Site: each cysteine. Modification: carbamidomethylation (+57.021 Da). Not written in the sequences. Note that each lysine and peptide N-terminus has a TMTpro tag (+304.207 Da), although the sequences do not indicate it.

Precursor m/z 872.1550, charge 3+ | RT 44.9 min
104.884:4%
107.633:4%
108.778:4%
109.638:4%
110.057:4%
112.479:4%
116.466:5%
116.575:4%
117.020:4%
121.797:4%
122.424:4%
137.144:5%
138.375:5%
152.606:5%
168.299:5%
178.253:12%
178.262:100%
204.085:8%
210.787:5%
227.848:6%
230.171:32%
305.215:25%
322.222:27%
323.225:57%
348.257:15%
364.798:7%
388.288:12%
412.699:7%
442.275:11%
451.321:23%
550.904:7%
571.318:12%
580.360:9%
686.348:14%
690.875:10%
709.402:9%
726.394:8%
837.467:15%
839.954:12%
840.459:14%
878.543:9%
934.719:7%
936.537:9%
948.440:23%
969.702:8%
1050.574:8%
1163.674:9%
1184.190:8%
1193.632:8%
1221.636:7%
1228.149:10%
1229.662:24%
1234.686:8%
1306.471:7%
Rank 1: HEDFDKAINVQEEK
ID confidence: high
Mods: only the fixed ones
Error: +8.1 ppm
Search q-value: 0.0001
Source protein: Spectrin alpha chain, non-erythrocytic 1 (Sptan1, P16546)
Residues: 1487-1500
Species: Mus musculus
Precursor neutral mass: 2613.443 Da
Order taken from the database: F4-D5
Fragment matches:
- 305.215: cleaved tag
- 442.275: b1
- 451.321: y1
- 571.318: b2
- 580.360: y2
- 686.348: b3
- 690.875: b6^2
- 709.402: y3
- 726.394: b7^2
- 837.467: y4
- 839.954: b9^2
- 840.459: b9^2 iso1
- 936.537: y5
- 948.440: b5
- 1050.574: y6
- 1163.674: y7
- 1234.686: y8

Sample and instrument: The sample was obtained from Mus musculus. Recorded for this sample: material: heart. The peptides result from digestion with trypsin. Spectra were recorded on Orbitrap Fusion Lumos using HCD fragmentation.